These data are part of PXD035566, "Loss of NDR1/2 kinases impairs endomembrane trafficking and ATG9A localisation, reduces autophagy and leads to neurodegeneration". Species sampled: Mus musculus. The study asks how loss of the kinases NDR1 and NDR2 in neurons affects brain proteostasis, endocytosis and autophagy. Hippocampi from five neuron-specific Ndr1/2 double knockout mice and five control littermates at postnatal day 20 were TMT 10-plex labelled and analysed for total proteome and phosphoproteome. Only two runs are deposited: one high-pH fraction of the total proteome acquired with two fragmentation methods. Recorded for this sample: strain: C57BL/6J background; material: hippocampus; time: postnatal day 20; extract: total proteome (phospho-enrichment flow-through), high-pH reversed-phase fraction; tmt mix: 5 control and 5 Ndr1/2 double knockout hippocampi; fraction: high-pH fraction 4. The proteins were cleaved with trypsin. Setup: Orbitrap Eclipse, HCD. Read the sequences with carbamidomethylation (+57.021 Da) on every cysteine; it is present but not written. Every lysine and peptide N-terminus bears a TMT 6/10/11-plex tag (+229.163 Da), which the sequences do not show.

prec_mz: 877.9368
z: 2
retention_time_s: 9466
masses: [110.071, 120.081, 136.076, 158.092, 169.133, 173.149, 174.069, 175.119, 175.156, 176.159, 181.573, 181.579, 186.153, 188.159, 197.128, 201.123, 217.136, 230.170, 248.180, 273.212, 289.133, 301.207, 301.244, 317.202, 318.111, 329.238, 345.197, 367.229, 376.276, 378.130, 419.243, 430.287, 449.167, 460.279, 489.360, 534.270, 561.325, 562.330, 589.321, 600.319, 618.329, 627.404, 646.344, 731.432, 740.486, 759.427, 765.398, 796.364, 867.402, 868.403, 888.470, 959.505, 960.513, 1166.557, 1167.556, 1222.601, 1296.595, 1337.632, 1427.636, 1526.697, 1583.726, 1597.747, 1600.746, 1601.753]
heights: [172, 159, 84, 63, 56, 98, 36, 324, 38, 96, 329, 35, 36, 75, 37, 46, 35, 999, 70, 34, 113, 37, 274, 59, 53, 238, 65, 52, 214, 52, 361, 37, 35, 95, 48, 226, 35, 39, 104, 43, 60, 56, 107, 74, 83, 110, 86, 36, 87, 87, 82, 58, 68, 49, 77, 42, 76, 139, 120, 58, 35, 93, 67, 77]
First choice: VMEGLEAFDDLMR
Conf.: 99%
Modified residues: only the fixed ones; Chemical formula: C73[13C]4H124N17[15N]O24S2; Error: +0.5 ppm; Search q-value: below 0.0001; Organism: Mus musculus; Neutral mass: 1753.859 Da; Order not shown by the fragments: F8-D9, L11-M12
Fragment ions:
  120.081 imm F
  158.092 y1-NH3
  175.119 y1
  230.170 intact tag
  289.133 y2-NH3
  301.244 a1
  318.111 internal MEG
  329.238 b1
  378.130 internal FDD
  419.243 y3
  449.167 internal AFDD
  460.279 b2
  534.270 y4
  561.325 a3
  589.321 b3
  646.344 b4
  731.432 a5
  759.427 b5
  796.364 y6
  867.402 y7
  868.403 y7 iso1
  888.470 b6
  959.505 b7
  960.513 b7 iso1
  1166.557 y10